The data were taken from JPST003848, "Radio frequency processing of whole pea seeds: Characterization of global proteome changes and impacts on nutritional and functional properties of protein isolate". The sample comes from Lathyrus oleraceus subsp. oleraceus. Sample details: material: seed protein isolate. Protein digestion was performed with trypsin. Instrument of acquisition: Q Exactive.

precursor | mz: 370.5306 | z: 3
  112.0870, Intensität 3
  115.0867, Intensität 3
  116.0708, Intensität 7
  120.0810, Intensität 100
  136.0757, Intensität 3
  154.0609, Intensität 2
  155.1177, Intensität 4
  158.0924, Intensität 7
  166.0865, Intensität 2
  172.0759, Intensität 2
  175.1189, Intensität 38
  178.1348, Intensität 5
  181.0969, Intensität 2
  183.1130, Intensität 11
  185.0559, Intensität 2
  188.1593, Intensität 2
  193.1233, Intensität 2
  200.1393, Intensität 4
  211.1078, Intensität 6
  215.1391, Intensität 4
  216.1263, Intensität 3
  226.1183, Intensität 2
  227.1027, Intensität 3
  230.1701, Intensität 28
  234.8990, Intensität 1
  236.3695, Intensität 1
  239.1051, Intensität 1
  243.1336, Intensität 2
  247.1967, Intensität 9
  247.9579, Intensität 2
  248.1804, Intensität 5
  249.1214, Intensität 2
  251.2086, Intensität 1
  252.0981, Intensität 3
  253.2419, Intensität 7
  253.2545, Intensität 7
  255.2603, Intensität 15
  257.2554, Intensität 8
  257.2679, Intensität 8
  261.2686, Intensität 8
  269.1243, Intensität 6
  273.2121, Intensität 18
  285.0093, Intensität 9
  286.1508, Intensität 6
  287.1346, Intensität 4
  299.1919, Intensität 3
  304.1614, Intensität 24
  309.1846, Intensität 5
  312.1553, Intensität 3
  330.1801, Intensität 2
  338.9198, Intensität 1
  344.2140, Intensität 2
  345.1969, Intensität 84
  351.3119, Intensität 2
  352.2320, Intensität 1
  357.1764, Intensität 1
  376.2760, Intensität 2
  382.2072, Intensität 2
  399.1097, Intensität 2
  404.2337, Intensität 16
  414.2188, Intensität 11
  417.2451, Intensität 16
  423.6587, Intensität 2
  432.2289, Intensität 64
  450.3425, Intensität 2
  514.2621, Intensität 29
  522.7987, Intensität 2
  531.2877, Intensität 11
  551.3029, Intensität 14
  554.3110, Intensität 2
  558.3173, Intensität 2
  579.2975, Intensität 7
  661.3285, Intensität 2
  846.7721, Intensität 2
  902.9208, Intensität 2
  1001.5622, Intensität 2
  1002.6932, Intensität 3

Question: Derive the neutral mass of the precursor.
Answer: 1108.570 Da, where the mass equals 3 times (m/z − 1.00728).

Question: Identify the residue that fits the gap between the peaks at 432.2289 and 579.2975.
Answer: The separation is 147.0686, consistent with phenylalanine (F) at residue mass 147.0684.

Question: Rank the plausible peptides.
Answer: (+229.16)-DSFNLER, very strong

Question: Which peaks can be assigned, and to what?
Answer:
112.0870,immonium R-NH3
120.0810,immonium F
158.0924,y(1)-NH3
175.1189,y(1)
215.1391,internal-LE-CO
230.1701,whole tag
243.1336,internal-LE
286.1508,y(2)-H2O
287.1346,y(2)-NH3
304.1614,y(2)
345.1969,b(1)
357.1764,internal-NLE
404.2337,a(2)
414.2188,b(2)-H2O
417.2451,y(3)
432.2289,b(2)
514.2621,y(4)-NH3
531.2877,y(4)
551.3029,a(3)
579.2975,b(3)
661.3285,y(5)-NH3

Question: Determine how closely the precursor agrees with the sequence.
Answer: Calculation gives m/z 370.5311, hence an error of -1.4 ppm.

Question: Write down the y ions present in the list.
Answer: y1, y2, y3 and y4.

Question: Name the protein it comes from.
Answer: Cupin type-1 domain-containing protein (KIW84_050650, A0A9D5AEW2, Pisum sativum), residues 115 to 121 (other genes whose proteins hold it: 1).